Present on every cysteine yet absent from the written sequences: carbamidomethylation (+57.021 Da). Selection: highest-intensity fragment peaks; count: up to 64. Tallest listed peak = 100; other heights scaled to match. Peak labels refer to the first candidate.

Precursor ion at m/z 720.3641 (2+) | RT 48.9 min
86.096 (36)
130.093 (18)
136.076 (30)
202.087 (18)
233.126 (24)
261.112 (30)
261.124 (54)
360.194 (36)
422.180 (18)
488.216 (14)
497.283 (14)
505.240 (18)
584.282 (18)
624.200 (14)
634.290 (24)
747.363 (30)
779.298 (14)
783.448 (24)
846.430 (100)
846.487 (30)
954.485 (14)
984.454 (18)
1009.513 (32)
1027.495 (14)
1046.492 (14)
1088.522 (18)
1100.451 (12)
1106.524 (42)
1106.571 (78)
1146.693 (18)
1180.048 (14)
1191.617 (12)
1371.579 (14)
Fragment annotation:
846.430,y_7
1106.524,y_9
86.096,immonium L/I
360.194,PYV internal
1009.513,y_8
747.363,y_6
136.076,immonium Y
634.290,y_5
505.240,y_4
1088.522,y_9-H2O
488.216,y_4-NH3
Leading candidate: GYIPYVIENTDR - 99%
Modifications: none | Precursor mass error: +3.1 ppm | Backbone bonds with an ion: 6 of 11 | Residues the ladder does not order: G1-I3, N9-R12

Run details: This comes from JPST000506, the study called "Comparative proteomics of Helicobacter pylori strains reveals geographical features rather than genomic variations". Conditions of this sample: organism: Helicobacter pylori. The digesting enzyme was trypsin.